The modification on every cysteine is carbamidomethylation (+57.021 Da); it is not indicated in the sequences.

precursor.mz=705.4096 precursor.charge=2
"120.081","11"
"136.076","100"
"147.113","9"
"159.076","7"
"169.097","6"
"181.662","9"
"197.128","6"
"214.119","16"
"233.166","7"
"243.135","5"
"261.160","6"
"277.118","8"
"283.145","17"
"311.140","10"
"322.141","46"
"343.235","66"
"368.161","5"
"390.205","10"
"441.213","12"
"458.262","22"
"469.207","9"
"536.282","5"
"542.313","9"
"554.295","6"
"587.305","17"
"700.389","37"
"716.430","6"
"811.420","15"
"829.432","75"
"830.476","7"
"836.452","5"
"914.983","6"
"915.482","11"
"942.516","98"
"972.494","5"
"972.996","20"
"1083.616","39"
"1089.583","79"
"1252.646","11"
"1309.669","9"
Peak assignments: 214.12 = b3, 542.31 = y11^2, 830.48 = y8, 1083.62 = y11
Suggested sequence: AAALPGVVDIVAASR
ID confidence: 60%
Runners-up: other (confidence 40%)
Likely also present: TGYFLELEDPVK, 2+, precursor 705.86. Ions: 147.11 = y1, 159.08 = b2, 322.14 = b3, 343.24 = y3, 458.26 = y4, 469.21 = b4, 587.31 = y5, 700.39 = y6, 829.43 = y7, 942.52 = y8, 1089.58 = y9, 1252.65 = y10, 1309.67 = y11

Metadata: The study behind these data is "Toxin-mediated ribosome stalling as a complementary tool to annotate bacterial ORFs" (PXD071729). Taxon: Mycobacterium tuberculosis H37Rv. Protein cleavage by trypsin. Spectrometer: Orbitrap Eclipse.